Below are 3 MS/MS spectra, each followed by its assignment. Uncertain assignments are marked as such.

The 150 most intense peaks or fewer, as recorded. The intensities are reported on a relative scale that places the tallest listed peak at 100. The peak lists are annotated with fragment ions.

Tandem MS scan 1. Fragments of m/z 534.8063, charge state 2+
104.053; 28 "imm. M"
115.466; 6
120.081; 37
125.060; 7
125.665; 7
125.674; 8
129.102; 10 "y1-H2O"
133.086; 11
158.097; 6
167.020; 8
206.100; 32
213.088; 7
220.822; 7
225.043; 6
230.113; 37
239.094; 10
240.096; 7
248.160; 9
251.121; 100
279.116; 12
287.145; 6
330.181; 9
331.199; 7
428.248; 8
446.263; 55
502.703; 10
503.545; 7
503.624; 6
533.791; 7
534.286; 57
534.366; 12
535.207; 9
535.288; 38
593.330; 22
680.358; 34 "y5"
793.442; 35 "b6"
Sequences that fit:
1) KKMEIYQK isolated at M+1 (0.25)

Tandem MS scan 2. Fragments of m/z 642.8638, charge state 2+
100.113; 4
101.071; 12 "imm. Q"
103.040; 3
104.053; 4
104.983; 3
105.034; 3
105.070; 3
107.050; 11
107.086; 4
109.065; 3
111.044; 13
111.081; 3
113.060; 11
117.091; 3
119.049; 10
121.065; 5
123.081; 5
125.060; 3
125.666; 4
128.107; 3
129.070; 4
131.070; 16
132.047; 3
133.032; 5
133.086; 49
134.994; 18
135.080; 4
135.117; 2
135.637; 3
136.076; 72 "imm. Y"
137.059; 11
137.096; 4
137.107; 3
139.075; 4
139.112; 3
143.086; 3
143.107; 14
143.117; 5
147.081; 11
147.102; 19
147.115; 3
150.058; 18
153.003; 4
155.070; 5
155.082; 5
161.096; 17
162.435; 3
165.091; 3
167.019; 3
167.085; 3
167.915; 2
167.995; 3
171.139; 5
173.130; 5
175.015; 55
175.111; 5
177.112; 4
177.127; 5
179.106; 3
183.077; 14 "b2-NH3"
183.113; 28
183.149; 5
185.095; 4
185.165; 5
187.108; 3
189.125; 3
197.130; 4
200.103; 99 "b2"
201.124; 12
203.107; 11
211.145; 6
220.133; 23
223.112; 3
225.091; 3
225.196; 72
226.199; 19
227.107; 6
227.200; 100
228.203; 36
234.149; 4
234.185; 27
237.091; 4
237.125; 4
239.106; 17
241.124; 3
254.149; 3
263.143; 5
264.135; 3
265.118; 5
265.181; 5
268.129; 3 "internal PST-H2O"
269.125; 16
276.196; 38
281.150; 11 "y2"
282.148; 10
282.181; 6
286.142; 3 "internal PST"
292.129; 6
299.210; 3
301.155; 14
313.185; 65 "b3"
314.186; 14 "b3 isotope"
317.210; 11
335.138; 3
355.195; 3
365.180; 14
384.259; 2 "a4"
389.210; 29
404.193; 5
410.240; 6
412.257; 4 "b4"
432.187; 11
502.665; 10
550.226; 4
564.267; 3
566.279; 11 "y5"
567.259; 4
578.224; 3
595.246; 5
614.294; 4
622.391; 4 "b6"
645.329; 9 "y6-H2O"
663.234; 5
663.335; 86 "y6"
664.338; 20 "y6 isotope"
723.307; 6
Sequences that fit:
1) AQLVPLPPSTYV (0.98)

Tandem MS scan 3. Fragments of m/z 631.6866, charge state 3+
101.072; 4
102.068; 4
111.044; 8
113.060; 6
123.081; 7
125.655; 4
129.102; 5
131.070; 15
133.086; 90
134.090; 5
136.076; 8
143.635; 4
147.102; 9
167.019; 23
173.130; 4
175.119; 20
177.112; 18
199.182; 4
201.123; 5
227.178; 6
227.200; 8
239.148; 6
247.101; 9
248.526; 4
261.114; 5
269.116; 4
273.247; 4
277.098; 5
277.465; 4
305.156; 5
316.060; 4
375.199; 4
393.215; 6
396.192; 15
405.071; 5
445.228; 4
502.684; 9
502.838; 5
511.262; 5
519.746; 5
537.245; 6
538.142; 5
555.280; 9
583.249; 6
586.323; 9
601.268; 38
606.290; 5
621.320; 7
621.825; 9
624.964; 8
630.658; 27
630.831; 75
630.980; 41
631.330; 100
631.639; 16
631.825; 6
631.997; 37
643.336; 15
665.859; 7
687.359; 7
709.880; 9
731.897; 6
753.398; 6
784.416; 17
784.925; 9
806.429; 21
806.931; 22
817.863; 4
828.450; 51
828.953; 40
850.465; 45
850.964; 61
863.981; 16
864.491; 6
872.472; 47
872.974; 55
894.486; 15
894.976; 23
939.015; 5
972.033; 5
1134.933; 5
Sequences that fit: no reliable match

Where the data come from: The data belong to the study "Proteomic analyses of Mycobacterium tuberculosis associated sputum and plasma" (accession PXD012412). Organisms in this study: Mycobacterium tuberculosis and Homo sapiens. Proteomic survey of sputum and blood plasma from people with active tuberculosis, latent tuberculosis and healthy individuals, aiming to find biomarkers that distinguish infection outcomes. Sample details: extract: FASP tryptic digest. Protease for the digest: trypsin. Precursors were fragmented using HCD; instrument: Q Exactive.